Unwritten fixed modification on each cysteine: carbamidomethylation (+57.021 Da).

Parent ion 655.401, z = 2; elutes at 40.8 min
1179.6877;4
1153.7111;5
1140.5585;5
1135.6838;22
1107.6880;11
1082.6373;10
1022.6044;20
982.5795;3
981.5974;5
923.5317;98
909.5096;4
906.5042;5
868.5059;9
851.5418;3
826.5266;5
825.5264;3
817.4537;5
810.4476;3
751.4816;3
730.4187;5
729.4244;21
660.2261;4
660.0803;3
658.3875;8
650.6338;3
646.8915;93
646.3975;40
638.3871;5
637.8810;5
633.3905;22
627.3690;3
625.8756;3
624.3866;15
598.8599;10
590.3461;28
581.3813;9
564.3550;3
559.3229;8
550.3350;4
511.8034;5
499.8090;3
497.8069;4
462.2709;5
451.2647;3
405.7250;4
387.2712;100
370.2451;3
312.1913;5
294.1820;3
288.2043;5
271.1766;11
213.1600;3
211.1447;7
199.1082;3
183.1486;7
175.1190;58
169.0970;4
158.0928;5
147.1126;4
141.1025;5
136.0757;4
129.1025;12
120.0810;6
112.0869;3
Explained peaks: 112.0869: immonium R-NH3 | 158.0928: y1-NH3 | 175.1190: y1 | 183.1486: a2 | 199.1082: int PT | 211.1447: b2 | 213.1600: int VL | 271.1766: y2-NH3 | 288.2043: y2 | 294.1820: b3-H2O | 312.1913: b3 | 370.2451: y3-NH3 | 387.2712: y3 | 462.2709: b9^2+ | 499.8090: y9^2+ | 511.8034: b10^2+ | 550.3350: y10^2+ | 559.3229: y5 | 564.3550: b5-NH3 | 581.3813: b5 | 590.3461: y11-NH3^2+ | 598.8599: y11^2+ | 646.3975: p-H2O^2+ | 646.8915: p-NH3^2+ | 658.3875: y6 | 729.4244: y7 | 751.4816: b7 | 868.5059: y8-NH3 | 906.5042: b9-NH3 | 923.5317: b9 | 981.5974: y9-NH3 | 1022.6044: b10 | 1082.6373: y10-NH3 | 1107.6880: a11 | 1135.6838: b11 | 1179.6877: y11-NH3
Putative IDs:
1. LPTLRAVGDVLR - 99%
Molecular formula: C58H104N18O16
Measured neutral mass: 1308.787 Da
Residues whose order the peaks leave open: L4-R5, G8-D9

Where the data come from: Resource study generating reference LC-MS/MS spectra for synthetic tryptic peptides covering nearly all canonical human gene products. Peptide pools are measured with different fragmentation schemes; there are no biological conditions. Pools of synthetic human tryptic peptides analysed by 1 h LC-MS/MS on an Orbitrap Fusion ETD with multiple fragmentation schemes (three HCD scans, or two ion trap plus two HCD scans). Conditions of this sample: run type: standard. Fragmentation = HCD. These are synthetic peptides, not a digest.